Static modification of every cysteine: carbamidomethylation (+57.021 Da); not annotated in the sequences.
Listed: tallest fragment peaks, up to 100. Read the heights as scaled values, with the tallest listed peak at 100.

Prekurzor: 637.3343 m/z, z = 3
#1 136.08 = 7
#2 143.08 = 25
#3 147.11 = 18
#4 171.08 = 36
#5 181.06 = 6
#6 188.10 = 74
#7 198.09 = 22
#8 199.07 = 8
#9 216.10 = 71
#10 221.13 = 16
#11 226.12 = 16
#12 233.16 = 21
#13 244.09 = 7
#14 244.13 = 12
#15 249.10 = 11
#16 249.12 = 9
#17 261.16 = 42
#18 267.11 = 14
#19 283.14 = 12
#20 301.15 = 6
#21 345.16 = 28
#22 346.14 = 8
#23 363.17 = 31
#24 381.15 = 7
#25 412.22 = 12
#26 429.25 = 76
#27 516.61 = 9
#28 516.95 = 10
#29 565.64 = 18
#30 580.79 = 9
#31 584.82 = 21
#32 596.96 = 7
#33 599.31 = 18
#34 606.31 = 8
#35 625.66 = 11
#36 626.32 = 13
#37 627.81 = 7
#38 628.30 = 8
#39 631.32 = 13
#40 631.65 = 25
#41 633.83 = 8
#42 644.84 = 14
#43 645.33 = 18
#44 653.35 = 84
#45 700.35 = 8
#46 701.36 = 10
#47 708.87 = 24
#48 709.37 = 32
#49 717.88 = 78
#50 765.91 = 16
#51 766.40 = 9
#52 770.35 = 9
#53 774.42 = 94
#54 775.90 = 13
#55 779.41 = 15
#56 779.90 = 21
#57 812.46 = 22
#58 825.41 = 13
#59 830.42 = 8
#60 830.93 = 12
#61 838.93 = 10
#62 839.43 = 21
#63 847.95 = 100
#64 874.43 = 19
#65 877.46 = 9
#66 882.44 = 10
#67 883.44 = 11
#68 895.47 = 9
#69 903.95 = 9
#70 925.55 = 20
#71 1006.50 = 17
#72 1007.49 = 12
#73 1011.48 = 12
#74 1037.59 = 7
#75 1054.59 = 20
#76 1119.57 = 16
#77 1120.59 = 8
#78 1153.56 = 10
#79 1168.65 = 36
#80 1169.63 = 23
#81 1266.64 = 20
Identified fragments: {"y(1)": 147.11, "a(2)": 188.10, "b(2)-18": 198.09, "b(2)-17": 199.07, "b(2)": 216.10, "TF-28 internal": 221.13, "NE internal": 244.09, "y(2)-17": 244.13, "EH-18 internal": 249.10, "TF internal": 249.12, "y(2)": 261.16, "EH internal": 267.11, "PAN internal": 283.14, "b(3)-18": 345.16, "b(3)-17": 346.14, "b(3)": 363.17, "EHN internal": 381.15, "y(4)-17": 412.22, "y(4)": 429.25, "y(13)^3": 516.61, "y(13)^3 M+1": 516.95, "y(14)^3": 565.64, "y(10)^2": 584.82, "parent-18^3": 631.32, "parent-17^3": 631.65, "y(11)-17^2": 644.84, "y(11)-17^2 M+1": 645.33, "y(11)^2": 653.35, "y(12)-18^2": 708.87, "y(12)-17^2": 709.37, "y(12)^2": 717.88, "y(13)-17^2": 765.91, "y(13)^2": 774.42, "y(7)": 812.46, "b(14)^2": 825.41, "y(14)-17^2": 839.43, "y(14)^2": 847.95, "b(15)^2": 882.44, "y(8)": 925.55, "y(9)-17": 1037.59, "y(9)": 1054.59, "y(10)": 1168.65}
Call: NTFIEHNEINRIPANK
Reliability: 0.99
Precursor error: +0.2 ppm
Intensity explained: 71%
Bond coverage: 11 of 15

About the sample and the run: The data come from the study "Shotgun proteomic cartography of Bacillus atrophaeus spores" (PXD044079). The sample comes from Bacillus atrophaeus ATCC 9372. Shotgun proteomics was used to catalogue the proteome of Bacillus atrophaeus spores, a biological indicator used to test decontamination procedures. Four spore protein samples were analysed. Enzyme used for proteolysis: trypsin. The data come from Q Exactive HF.